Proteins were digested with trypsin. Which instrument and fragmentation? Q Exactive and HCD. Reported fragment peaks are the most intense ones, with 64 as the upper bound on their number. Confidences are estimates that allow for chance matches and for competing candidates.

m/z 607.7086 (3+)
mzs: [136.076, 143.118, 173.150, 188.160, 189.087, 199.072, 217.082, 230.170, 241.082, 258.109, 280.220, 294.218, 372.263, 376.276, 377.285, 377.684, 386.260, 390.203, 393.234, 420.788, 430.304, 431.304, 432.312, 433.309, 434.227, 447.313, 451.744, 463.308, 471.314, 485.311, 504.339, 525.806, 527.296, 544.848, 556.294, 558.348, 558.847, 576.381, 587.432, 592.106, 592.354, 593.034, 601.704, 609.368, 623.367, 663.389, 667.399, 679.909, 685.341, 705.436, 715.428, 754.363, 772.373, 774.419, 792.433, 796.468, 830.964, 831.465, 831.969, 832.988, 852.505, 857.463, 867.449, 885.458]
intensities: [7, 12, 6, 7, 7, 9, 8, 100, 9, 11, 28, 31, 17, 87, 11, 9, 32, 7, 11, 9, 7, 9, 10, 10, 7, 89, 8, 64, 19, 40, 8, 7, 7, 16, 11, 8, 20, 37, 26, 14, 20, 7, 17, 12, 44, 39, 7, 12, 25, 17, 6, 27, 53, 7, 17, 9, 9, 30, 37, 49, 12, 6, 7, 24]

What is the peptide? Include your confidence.
(tmt)-K(tmt)PSPTFELSK(tmt)
Assignment confidence: near certain, 99%

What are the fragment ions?
tag ion (230.170) | b1^2 (294.218) | y1 (376.276) | b3^2 (386.260) | int FEL (390.203) | y2 (463.308) | b5^2 (485.311) | y7^2 (525.806) | b6^2 (558.847) | b1 (587.432) | parent-H2O^3 (601.704) | b7^2 (623.367) | b8^2 (679.909) | y4 (705.436) | y5 (852.505)

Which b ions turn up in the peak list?
b1, b3, b5, b6, b7 and b8.

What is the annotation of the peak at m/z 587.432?
m/z 587.432: b1, the first residue (K), charge 1+.

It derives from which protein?
NAD(P)H-quinone oxidoreductase subunit H, chloroplastic (ndhH, P56753), residues 314 to 323.